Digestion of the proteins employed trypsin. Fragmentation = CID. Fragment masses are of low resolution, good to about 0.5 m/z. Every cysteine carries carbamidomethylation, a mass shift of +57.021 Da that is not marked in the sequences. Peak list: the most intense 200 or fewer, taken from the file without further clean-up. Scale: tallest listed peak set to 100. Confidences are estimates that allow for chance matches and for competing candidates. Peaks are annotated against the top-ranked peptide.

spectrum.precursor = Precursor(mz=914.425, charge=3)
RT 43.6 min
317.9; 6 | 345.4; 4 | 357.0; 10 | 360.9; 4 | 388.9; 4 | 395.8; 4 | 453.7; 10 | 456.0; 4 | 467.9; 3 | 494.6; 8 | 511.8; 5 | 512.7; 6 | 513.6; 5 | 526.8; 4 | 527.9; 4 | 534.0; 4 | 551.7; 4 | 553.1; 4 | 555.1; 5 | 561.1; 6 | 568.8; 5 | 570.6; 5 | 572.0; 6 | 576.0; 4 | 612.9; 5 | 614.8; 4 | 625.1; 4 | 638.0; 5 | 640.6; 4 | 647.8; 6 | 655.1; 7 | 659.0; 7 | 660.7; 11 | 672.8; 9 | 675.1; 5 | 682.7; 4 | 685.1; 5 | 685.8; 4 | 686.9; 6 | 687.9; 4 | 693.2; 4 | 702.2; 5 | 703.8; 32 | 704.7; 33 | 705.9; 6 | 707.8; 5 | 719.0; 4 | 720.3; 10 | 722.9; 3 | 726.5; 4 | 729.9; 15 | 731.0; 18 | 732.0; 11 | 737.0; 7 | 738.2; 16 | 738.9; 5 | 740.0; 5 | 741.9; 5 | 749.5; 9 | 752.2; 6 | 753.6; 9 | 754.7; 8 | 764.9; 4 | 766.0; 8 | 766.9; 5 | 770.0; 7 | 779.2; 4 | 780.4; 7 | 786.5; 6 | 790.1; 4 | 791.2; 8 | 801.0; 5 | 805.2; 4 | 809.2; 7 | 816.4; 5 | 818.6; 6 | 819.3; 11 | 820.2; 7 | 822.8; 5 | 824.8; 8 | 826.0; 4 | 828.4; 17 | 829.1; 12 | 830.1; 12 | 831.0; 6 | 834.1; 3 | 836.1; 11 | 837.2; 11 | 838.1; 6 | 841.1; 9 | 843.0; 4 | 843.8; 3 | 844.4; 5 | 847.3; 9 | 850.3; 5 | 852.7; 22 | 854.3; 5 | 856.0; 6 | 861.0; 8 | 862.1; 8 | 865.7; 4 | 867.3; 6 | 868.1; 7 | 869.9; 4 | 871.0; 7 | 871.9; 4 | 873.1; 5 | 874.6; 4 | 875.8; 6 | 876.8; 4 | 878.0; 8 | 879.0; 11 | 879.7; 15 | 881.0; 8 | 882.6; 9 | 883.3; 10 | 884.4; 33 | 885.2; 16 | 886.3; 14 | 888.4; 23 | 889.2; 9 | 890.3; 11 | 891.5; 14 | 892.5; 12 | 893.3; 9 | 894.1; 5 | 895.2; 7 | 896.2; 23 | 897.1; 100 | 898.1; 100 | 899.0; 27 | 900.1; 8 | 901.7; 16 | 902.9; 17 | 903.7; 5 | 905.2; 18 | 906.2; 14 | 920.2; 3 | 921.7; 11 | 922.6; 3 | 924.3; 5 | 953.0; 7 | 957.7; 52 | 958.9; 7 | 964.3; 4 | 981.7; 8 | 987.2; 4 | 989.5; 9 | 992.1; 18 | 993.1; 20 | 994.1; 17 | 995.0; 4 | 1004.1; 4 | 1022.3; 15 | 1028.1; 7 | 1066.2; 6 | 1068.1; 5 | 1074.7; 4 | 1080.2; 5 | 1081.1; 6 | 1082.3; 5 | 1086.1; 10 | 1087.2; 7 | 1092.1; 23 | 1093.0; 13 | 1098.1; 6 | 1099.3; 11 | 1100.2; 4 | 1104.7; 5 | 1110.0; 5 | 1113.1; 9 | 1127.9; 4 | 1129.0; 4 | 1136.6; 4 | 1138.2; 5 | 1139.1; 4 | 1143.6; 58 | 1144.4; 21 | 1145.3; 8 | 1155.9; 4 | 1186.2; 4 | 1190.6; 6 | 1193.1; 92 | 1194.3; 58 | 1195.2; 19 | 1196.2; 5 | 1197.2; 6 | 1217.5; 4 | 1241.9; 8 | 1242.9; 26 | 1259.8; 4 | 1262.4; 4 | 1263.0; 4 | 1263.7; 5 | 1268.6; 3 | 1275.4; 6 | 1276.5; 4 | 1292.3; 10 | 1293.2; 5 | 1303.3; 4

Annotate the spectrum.
729.9 y12^2, 957.7 y17^2, 1022.3 y18^2 +E, 1086.1 y19^2 +Q, 1143.6 y20^2 +D, 1193.1 y21^2 +V, 1242.9 y22^2 +V, 357.0 b4, 828.4 b8, 881.0 b17^2

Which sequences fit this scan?
1. DAAVVDQEAPEASGEKYEYQAEVSR (prob. 99%)

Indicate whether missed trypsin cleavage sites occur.
It contains 1, located after K16.